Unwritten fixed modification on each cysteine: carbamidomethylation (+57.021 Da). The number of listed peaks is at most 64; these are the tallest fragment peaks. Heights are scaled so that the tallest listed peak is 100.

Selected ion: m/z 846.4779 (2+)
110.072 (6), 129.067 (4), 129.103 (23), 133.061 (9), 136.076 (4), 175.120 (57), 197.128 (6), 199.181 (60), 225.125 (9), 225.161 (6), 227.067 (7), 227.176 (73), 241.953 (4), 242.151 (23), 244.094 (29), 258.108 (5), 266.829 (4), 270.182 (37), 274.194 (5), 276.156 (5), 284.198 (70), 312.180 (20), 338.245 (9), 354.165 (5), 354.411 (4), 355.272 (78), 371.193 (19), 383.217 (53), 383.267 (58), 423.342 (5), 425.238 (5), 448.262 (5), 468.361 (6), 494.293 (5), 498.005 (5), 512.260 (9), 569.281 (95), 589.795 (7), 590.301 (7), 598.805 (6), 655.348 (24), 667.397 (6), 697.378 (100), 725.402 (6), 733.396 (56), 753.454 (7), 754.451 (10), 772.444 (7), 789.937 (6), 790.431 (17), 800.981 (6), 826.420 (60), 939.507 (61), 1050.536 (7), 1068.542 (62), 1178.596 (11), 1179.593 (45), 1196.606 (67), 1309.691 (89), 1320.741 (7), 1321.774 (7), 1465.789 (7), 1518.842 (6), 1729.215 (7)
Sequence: LLGVIQELEKGEAHR
Confidence: 0.99
Calculated monoisotopic mass: 1690.9366 Da
Mass error: +2.7 ppm
Species: Homo sapiens
Observed mass: 1690.941 Da
Order taken from the database: none
Identified fragments: 110.072 (imm. H); 175.120 (y1); 199.181 (a2); 227.176 (b2); 242.151 (internal IQ); 258.108 (internal QE); 270.182 (internal LGV); 284.198 (b3); 312.180 (y2); 355.272 (a4); 371.193 (internal IQE); 383.217 (y3); 383.267 (b4); 512.260 (y4); 569.281 (y5); 598.805 (y10++); 655.348 (y11++); 697.378 (y6); 733.396 (y13++); 753.454 (b7); 789.937 (y14++); 826.420 (y7); 939.507 (y8); 1050.536 (y9-H2O); 1068.542 (y9); 1178.596 (y10-H2O); 1196.606 (y10); 1309.691 (y11); 1465.789 (y13)

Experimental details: The sample derives from Homo sapiens. For these spectra the fragmentation method was HCD.